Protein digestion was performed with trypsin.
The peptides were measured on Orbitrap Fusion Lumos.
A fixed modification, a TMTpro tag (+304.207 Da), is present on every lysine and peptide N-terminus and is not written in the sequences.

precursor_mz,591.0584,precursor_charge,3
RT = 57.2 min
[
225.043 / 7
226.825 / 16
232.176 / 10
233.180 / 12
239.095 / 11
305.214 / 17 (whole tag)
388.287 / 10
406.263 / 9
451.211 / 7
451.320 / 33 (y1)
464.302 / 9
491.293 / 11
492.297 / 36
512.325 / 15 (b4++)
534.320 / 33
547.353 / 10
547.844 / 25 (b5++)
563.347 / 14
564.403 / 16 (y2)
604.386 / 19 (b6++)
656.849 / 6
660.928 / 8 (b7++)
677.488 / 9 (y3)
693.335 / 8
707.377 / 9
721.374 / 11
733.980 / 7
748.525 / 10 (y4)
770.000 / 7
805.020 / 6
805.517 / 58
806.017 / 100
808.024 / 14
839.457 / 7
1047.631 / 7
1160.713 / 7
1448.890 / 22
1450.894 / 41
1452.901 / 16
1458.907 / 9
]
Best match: SKAQALLK
Probability correct: 99%
Modified residues: only the fixed ones; Molecular formula: C62[13C]21H146N14[15N]6O20; Calculated mass: 1770.1549 Da; Precursor mass error: -0.9 ppm; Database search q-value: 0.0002; Order taken from the database: S1-Q4